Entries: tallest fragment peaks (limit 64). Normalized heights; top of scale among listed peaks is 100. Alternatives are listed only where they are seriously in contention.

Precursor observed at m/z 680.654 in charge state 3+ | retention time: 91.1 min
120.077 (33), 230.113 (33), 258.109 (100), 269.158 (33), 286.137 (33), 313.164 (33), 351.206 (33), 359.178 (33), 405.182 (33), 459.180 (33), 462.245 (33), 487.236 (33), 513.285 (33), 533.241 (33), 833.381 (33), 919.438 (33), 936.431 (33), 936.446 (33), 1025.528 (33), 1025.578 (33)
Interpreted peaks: 230.113 a2, 258.109 b2, 351.206 y3, 405.182 b3, 459.180 internal IDDD, 462.245 y4-H2O, 533.241 b5, 919.438 y8-NH3, 936.446 y8
Peptide call: [Carbamyl]-DVFAGIDDDINDQVEFGK - low, 40%
Precursor neutral mass: 2038.940 Da

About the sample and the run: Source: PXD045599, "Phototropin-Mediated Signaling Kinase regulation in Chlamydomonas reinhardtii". Taxonomy: Chlamydomonas reinhardtii. Enzyme: trypsin. Analysis was carried out on TripleTOF 5600.